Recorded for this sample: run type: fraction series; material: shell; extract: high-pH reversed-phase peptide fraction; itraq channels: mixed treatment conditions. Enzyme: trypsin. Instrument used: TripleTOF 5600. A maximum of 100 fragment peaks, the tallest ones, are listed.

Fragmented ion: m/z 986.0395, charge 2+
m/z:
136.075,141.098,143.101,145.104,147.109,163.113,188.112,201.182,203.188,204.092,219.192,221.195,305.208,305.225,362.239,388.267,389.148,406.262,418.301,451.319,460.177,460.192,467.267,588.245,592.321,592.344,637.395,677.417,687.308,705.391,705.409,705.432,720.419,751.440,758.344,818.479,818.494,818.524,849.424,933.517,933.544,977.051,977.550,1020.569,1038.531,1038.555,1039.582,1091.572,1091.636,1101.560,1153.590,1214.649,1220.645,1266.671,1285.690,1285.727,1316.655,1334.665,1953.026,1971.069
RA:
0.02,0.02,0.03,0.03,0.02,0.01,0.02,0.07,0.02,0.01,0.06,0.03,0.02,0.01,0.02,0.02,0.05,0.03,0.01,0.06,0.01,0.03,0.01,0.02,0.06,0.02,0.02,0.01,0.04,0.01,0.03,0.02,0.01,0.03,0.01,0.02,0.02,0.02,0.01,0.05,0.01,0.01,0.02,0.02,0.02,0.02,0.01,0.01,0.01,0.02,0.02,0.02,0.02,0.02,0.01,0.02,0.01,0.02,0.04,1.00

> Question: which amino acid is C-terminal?
K, lysine.

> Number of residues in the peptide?
Residue count: 12.

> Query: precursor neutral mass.
1970.064 Da, calculated as (m/z − 1.00728) × 2.

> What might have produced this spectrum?
(itraq8)-TGEIIDSAENWK(itraq8) (confidence 99%)

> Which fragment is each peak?
b1	406.262
y1	451.319
b3	592.321
y2	637.395
a4	677.417
b4	705.409
y3	751.440
b5	818.494
b6	933.517
b7	1020.569
y6	1038.555
b8	1091.572
y7	1153.590
b9	1220.645
y8	1266.671
b10-H2O	1316.655
b10	1334.665
parent	1971.069

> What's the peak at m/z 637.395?
The peak at m/z 637.395 comes from y2, that is, the last 2 residues (WK), charge 1+.

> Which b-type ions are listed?
b1, b3, b4, b5, b6, b7, b8, b9 and b10.